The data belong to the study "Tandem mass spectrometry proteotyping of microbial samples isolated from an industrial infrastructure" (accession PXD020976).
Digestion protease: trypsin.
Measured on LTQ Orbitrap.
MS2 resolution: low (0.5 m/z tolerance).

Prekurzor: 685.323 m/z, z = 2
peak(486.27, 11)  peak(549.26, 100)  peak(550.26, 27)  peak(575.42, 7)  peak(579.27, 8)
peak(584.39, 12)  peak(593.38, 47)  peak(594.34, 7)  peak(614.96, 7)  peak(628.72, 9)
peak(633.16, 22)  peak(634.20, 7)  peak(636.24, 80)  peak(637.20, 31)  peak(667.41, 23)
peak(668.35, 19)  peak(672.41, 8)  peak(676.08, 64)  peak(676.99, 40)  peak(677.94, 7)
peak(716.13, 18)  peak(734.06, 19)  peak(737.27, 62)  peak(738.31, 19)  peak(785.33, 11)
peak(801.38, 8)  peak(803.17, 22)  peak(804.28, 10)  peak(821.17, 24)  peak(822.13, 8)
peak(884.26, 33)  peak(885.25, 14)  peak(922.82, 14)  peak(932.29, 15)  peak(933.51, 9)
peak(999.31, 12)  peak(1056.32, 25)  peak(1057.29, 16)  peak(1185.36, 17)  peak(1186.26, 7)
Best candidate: IAEGDFTSPGGYR
How sure: 99%
Modifications: none
Chemical formula: C60H88N16O21
Theoretical neutral mass: 1368.6310 Da
Intensity explained: 77%
Bond coverage: 8 of 12
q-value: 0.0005
Observed mass: 1368.631 Da
Fragment annotation:
549.26: y5
550.26: y5 isotope
593.38: y11++
628.72: y12++
633.16: b6
634.20: b6 isotope
636.24: y6
637.20: y6 isotope
676.08: p-H2O++
716.13: b7-H2O
734.06: b7
737.27: y7
738.31: y7 isotope
803.17: b8-H2O
804.28: b8-H2O isotope
821.17: b8
822.13: b8 isotope
884.26: y8
885.25: y8 isotope
999.31: y9
1056.32: y10
1057.29: y10 isotope
1185.36: y11
1186.26: y11 isotope